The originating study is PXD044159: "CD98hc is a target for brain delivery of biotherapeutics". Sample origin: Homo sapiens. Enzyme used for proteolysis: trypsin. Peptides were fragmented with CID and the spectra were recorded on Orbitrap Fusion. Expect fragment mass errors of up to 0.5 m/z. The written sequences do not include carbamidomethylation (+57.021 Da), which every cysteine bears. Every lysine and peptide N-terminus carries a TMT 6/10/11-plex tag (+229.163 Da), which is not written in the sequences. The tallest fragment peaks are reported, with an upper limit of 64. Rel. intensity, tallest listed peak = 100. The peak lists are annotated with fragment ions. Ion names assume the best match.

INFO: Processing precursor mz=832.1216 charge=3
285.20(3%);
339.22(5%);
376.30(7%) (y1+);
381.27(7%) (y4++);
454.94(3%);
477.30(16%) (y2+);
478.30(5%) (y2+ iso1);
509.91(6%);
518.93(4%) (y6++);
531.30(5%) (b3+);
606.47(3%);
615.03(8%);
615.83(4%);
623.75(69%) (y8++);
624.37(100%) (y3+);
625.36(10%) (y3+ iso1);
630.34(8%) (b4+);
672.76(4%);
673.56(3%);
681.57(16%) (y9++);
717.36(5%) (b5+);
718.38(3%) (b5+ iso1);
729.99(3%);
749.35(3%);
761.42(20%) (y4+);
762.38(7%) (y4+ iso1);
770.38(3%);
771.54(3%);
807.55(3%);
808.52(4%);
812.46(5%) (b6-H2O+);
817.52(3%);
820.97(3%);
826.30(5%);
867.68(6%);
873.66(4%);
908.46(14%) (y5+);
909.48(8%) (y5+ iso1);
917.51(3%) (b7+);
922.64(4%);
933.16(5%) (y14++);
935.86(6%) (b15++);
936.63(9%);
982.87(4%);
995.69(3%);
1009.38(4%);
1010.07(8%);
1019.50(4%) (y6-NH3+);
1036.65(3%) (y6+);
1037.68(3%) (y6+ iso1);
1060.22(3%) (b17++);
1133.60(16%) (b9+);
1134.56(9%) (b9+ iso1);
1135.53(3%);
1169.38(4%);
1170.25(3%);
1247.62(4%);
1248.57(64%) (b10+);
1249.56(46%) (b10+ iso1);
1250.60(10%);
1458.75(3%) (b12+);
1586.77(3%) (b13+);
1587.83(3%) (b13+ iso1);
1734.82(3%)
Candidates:
  GLMVSLSTDDPLQFHFTK (confidence 99%)
Chemical formula: C108[13C]8H182N24[15N]2O32S
Calculated mass: 2493.3343 Da
Share of listed intensity explained: 78%
Protein match: AMP deaminase 2 (AMPD2, Q01433)
Residues: 702-719
Taxon: Homo sapiens
Order not shown by the fragments: G1-M3, L6-S7, T8-D9, P11-L12